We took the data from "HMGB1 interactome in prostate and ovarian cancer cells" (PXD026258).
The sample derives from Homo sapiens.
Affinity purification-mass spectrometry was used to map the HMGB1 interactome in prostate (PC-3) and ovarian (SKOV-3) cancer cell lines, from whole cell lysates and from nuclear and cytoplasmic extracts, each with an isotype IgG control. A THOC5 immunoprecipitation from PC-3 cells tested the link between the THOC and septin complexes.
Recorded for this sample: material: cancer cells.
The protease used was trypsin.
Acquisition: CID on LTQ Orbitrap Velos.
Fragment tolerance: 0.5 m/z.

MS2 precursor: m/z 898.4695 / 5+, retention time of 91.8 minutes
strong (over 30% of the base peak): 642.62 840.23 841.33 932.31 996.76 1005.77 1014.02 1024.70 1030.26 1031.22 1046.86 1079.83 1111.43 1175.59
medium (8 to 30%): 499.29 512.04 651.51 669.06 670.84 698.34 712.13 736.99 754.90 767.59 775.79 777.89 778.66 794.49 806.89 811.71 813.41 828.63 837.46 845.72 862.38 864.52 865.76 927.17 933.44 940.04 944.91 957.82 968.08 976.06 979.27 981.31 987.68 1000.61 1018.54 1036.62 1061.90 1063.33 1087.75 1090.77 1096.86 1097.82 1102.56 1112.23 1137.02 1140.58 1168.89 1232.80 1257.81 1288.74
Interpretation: LLQLKSEEMQTVQQEQLLQETQALQQSFLSEKDSLLQR, probability 90%
PTMs: none; Molecular formula: C193H323N53O67S; Precursor error: -2.4 ppm; Share of listed intensity explained: 30%; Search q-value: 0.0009; Order not fixed by the main ion series: L1-T11, Q13-L17, T21-Q22, A23-L24, S27-R38
Fragment matches: 712.13 = y12 2+ | 840.23 = y14 2+ | 932.31 = y16 2+ | 1046.86 = y18 2+ | 1111.43 = y19 2+ | 1175.59 = y20 2+ | 1030.26 = y26 3+ | 651.51 = b11 2+ | 1014.02 = b17 2+ | 794.49 = b7-H2O